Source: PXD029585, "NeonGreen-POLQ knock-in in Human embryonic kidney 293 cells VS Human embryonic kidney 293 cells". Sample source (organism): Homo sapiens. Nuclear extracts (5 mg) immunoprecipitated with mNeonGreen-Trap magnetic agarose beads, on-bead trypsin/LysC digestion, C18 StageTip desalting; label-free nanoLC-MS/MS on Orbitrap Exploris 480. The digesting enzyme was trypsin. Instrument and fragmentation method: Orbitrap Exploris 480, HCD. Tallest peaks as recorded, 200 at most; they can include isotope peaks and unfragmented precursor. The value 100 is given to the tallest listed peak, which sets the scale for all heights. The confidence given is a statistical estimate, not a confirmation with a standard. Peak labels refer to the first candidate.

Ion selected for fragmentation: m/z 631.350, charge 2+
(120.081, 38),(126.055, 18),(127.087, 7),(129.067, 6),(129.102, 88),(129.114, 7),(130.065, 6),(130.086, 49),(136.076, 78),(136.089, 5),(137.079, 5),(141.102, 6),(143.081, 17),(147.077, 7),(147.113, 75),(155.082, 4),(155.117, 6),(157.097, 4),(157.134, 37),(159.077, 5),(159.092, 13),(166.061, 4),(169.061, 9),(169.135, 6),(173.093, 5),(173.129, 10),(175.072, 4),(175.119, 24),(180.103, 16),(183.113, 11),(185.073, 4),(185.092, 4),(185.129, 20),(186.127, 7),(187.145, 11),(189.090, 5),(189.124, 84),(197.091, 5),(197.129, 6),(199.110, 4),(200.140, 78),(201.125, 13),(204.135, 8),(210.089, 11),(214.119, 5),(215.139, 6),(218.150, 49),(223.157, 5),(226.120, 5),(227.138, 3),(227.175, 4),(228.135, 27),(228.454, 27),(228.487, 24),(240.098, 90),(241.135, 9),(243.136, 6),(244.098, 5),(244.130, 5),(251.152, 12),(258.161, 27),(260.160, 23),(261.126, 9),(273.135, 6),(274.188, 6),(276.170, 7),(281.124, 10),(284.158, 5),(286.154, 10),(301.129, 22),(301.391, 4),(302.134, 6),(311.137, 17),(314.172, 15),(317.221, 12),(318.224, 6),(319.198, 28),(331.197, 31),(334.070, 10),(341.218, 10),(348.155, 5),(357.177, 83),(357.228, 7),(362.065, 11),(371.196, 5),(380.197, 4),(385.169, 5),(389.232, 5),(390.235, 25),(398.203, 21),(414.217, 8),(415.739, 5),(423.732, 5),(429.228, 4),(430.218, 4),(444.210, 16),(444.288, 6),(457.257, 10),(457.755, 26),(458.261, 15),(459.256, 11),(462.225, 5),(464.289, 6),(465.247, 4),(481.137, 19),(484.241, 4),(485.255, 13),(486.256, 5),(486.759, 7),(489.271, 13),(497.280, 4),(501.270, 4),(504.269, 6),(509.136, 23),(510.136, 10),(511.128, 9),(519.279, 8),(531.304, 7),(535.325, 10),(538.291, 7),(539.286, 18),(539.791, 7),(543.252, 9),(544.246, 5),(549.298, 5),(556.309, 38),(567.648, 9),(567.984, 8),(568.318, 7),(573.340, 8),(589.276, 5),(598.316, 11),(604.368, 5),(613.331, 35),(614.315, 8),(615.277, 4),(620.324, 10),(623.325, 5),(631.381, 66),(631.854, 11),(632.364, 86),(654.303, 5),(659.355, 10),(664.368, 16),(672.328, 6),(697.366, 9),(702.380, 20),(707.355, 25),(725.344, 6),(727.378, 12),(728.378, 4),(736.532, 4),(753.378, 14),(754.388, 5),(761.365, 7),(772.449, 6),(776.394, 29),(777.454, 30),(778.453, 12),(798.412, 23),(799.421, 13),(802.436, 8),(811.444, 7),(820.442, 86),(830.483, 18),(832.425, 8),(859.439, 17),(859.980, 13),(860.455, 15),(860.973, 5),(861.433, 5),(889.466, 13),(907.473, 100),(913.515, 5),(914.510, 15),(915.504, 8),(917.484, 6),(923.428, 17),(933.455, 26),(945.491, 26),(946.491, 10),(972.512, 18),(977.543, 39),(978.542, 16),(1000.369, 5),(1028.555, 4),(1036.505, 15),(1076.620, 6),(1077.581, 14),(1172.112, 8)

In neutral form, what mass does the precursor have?
1260.685 Da = 2 × (m/z − 1.00728).

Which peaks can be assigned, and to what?
147.113 y1, 218.150 y2, 317.221 y3, 464.289 y4, 535.325 y5, 664.368 y6, 777.454 y7, 389.232 y7(2+), 914.510 y8, 457.755 y8(2+), 1077.581 y9, 539.286 y9(2+), 185.129 b2, 485.255 b4, 727.378 b6, 798.412 b7, 945.491 b8, 129.102 y1-H2O, 130.086 y1-NH3, 200.140 y2-H2O, 201.125 y2-NH3, 549.298 b10-H2O(2+), 157.134 a2, 457.257 a4, 917.484 a8, 314.172 LEA internal, 348.155 EAF internal, 414.217 IYH internal, 120.081 immonium F, 136.076 immonium Y, 137.079 immonium Y M+1, 458.261 y8(2+) M+1, 486.256 b4 M+1, 539.791 y9(2+) M+1, 728.378 b6 M+1, 778.453 y7 M+1, 799.421 b7 M+1, 946.491 b8 M+1

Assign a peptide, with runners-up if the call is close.
  AIYHLEAFVAK	99%
Likely co-fragmented peptide: NILM[+15.9949]YGPPGTGK (2+), giving 204.135 y2, 228.135 b2, 341.218 b3, 459.256 y5, 556.309 y6, 613.331 y7, 776.394 y8, 923.428 y9